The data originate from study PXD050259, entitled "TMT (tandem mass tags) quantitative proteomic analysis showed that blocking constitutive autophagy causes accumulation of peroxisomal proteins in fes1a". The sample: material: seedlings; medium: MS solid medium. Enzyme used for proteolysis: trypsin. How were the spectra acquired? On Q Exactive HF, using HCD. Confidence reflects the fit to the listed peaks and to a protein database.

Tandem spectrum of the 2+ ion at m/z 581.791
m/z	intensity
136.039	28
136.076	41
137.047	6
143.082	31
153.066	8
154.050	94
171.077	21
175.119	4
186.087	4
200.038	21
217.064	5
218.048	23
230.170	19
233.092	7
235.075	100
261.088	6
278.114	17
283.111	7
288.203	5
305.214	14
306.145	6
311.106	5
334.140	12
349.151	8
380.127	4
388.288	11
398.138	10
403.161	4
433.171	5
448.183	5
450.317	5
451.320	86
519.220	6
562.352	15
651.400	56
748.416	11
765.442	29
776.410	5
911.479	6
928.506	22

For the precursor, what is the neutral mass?
Computed: 1161.567 Da. Method: (m/z − 1.00728) × 2.

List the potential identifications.
SM(+15.99)YNAEK(+304.21)
How sure: 0.98

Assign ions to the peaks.
imm(Y) = 136.08, b(2)-CH4SO = 171.08, internal-NA = 186.09, b(2)-H2O = 217.06, b(2) = 235.08, internal-YN = 278.11, internal-M(+15.99)Y-CO = 283.11, cleaved tag = 305.21, internal-M(+15.99)Y = 311.11, b(3)-CH4SO = 334.14, internal-YNA = 349.15, b(3)-H2O = 380.13, b(3) = 398.14, b(4)-CH4SO = 448.18, y(1) = 451.32, b(5)-CH4SO = 519.22, y(2)-H2O = 562.35, y(3) = 651.40, y(4)-NH3 = 748.42, y(4) = 765.44, y(5)-NH3 = 911.48, y(5) = 928.51

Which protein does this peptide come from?
Small ribosomal subunit protein uS8z/uS8w (RPS15AA, P42798), residues 13 to 19 (shared; other genes: 2).

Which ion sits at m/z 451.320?
It is y(1) at m/z 451.320: the last residue (K), charge 1+.

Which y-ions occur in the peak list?
y1, y3, y4 and y5.